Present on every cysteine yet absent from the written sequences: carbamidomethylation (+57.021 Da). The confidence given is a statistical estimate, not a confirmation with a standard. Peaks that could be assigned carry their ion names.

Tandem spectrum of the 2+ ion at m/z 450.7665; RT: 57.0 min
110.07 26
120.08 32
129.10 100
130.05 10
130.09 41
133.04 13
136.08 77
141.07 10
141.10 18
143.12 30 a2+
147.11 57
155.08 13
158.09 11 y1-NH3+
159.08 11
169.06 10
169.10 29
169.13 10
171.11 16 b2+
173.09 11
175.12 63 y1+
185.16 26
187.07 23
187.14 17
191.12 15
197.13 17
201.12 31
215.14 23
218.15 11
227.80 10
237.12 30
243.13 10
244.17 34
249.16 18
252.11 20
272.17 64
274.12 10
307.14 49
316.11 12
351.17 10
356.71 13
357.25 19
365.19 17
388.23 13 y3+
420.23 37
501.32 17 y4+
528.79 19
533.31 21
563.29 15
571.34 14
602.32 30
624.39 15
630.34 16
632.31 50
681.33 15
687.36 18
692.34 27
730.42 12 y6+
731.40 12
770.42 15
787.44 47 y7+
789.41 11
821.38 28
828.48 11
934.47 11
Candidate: LGQTLNVR - confident, 99%
Modified residues: none; Elemental formula: C38H69N13O12; Calculated mass: 899.5189 Da; Precursor mass error: -0.5 ppm; Explained intensity: 14%; Bonds covered: 5 of 7; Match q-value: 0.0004; Source protein: GH3 domain-containing protein (Ghdc, Q99J23); Precursor neutral mass: 899.518 Da; Residues the ladder does not order: Q3-T4, N6-V7

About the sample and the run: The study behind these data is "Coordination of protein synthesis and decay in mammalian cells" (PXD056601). Sample species: Mus musculus. Protein digestion was performed with trypsin. The measurements used Orbitrap Exploris 480 as the mass spectrometer and HCD for fragmentation.